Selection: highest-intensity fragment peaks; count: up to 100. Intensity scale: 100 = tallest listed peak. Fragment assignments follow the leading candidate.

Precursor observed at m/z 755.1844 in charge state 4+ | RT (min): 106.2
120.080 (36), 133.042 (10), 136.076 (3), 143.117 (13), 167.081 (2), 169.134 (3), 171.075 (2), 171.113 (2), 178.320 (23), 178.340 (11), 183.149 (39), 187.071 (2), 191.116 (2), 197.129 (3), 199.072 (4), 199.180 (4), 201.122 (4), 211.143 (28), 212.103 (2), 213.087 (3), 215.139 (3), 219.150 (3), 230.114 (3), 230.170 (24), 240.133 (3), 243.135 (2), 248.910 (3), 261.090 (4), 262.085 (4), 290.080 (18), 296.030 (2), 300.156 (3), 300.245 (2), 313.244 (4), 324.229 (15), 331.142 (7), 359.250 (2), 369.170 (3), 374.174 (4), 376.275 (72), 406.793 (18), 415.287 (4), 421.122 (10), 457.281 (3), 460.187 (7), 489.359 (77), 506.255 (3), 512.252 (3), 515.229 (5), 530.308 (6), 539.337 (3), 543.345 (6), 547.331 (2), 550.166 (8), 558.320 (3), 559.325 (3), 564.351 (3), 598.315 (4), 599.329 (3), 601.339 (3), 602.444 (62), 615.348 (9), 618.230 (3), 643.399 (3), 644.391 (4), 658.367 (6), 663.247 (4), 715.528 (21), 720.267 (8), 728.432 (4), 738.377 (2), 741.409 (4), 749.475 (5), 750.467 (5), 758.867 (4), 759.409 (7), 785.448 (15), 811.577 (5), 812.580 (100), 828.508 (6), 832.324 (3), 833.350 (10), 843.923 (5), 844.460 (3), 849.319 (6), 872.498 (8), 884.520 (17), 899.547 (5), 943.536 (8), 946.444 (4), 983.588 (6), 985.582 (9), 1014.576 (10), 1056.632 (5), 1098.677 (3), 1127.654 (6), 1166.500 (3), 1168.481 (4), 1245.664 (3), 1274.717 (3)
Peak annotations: y_1 (376.275) | y_2 (489.359) | y_3 (602.444) | y_4 (715.528) | y_5 (812.580) | y_5^2+ (406.793) | b_2 (171.113) | b_3 (331.142) | b_4 (460.187) | b_6 (720.267) | b_7 (833.350) | b_8 (946.444) | b_11^2+ (738.377) | y_1-17 (359.250) | b_13-18^2+ (843.923) | a_2 (143.117) | int. VP-28 (169.134) | int. PL-28 (183.149) | int. VP (197.129) | int. PL (211.143) | int. QT-18 (212.103) | int. TL (215.139) | int. QT (230.114) | int. EL (243.135) | int. EM (261.090) | int. C[Carbamidomethyl]E-28 (262.085) | int. C[Carbamidomethyl]E (290.080) | int. PLL (324.229) | int. MEL (374.174) | int. GK[TMT6plex] (415.287) | int. C[Carbamidomethyl]EM (421.122) | int. FVPL (457.281) | int. GK[TMT6plex]Q (543.345) | int. C[Carbamidomethyl]EME (550.166) | int. LDGK[TMT6plex] (643.399) | int. GK[TMT6plex]QT (644.391) | int. DGK[TMT6plex]Q (658.367) | imm(F) (120.080) | imm(C(cam)) (133.042) | cleaved tag (230.170)
Interpretation: GIC[Carbamidomethyl]EMELLDGK[TMT6plex]QTLAAFVPLLLK[TMT6plex]
Confidence: near certain, 99%
Not ruled out: none
Calculated monoisotopic mass: 3016.7111 Da
Error: -0.9 ppm
Share of listed intensity explained: 69%
Backbone bonds with an ion: 12 of 22
Protein match: Condensin complex subunit 1 (NCAPD2, Q15021)
Protein positions: 998-1020
Taxon: Homo sapiens
Measured neutral mass: 3016.708 Da
Order not fixed by the main ion series: G1-I2, M5-E6, D9-K11, Q12-V18

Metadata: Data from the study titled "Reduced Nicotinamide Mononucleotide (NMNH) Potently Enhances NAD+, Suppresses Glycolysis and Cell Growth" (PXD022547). In terms of species, the sample is from Homo sapiens. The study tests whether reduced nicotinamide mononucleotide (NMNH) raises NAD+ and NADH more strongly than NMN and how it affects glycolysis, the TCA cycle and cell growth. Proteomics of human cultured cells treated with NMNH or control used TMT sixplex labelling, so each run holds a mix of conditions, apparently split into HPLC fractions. Sample conditions: material: cultured cells. Proteins were digested with trypsin. Instrument = Orbitrap Fusion Lumos; fragmentation = HCD.